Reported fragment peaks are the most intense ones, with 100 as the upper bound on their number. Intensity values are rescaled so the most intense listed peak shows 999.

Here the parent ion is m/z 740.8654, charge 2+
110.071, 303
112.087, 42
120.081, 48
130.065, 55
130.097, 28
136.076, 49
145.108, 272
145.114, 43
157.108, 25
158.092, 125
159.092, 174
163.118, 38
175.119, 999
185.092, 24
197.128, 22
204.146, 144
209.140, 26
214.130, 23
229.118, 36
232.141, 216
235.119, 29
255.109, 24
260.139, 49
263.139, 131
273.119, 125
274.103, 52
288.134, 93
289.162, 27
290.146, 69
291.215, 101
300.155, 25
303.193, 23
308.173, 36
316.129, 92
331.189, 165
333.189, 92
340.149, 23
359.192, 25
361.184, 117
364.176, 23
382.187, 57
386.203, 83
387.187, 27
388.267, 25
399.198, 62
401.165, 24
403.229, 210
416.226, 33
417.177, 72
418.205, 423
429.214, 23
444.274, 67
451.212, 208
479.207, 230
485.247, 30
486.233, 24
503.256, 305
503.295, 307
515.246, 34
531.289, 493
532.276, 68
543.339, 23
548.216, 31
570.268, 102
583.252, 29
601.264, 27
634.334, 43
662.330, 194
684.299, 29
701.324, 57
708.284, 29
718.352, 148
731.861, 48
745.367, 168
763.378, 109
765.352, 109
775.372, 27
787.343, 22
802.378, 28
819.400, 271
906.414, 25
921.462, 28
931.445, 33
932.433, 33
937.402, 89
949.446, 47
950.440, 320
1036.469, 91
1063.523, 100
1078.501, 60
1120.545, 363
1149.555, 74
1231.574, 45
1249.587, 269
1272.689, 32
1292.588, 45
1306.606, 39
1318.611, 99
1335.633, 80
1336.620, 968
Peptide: (itraq4)-SEGLMTWELDR
Posterior probability: 0.99
Chemical formula: C61[13C]3H101N16[15N]O21S | Precursor error: +0.9 ppm | Intensity explained: 61% | Cleavages seen: 10 of 10 | Protein: GPI-anchor transamidase component PIGS (Pigs, Q6PD26) | Species: Mus musculus | Measured neutral mass: 1479.716 Da
Peak annotations: 175.119 [y(1)]; 531.289 [b(4)]; 418.205 [b(3)]; 1120.545 [y(9)]; 950.440 [y(7)]; 503.295 [a(4)]; 145.108 [intact tag]; 819.400 [y(6)]; 1249.587 [y(10)]; 232.141 [b(1)]; 403.229 [y(3)]; 662.330 [b(5)]; 159.092 [immonium W]; 745.367 [b(6)-18]; 718.352 [y(5)]; 204.146 [a(1)]; 158.092 [y(1)-17]; 273.119 [y(2)-17]; 361.184 [b(2)]; 763.378 [b(6)]; 1063.523 [y(8)]; 288.134 [int. TW]; 316.129 [int. WE]; 333.189 [a(2)]; 386.203 [y(3)-17]; 417.177 [int. TWE]; 290.146 [y(2)]; 532.276 [y(4)]; 1078.501 [b(8)]; 701.324 [y(5)-17]; 260.139 [int. TW-28]; 731.861 [p-18^2]; 1231.574 [y(10)-18]; 634.334 [a(5)]; 112.087 [immonium R-17]; 1306.606 [b(10)]; 229.118 [int. LD]; 515.246 [y(4)-17]; 931.445 [b(7)-18]; 932.433 [y(7)-18]; 548.216 [int. MTWE]; 802.378 [y(6)-17]; 157.108 [y(1)-18]; 300.155 [int. EGL]; 429.214 [int. WEL]

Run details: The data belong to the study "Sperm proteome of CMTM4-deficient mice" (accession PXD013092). The material is from Mus musculus. The sample: material: sperm; itraq mix: Cmtm4 knockout and wild type. Protease for the digest: trypsin. The spectra were recorded on Q Exactive.